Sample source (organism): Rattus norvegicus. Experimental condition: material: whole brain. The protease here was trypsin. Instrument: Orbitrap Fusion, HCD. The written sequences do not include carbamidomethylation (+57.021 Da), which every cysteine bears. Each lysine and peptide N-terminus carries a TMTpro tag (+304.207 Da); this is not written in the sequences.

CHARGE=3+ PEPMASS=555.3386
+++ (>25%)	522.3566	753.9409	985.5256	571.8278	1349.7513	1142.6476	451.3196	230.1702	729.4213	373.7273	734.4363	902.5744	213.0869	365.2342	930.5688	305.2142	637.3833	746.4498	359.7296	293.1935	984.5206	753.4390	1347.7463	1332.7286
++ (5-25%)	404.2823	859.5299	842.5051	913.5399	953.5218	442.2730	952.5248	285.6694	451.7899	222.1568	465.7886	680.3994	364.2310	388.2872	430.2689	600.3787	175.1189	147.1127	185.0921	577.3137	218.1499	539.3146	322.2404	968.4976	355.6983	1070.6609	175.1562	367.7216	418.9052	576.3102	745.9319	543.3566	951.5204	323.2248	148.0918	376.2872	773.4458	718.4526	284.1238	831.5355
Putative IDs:
* VRGELAPDAK (confidence 0.99)
Mods: only the fixed ones | Calculated mass: 1662.9914 Da | Bond coverage: 7 of 9 | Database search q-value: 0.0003 | Taxon: Rattus norvegicus
Interpreted peaks:
* 185.0921 = internal-PD-CO
* 213.0869 = internal-PD
* 284.1238 = internal-APD
* 305.2142 = intact tag
* 367.7216 = y4++
* 373.7273 = b4++
* 376.2872 = a1
* 404.2823 = b1
* 430.2689 = b5++
* 451.3196 = y1
* 465.7886 = b6++
* 522.3566 = y2
* 543.3566 = b2-NH3
* 571.8278 = b8++
* 600.3787 = b3-NH3
* 637.3833 = y3
* 718.4526 = a4
* 729.4213 = b4-NH3
* 734.4363 = y4
* 746.4498 = b4
* 831.5355 = a5
* 842.5051 = b5-NH3
* 859.5299 = b5
* 902.5744 = a6
* 913.5399 = b6-NH3
* 930.5688 = b6
* 1142.6476 = b8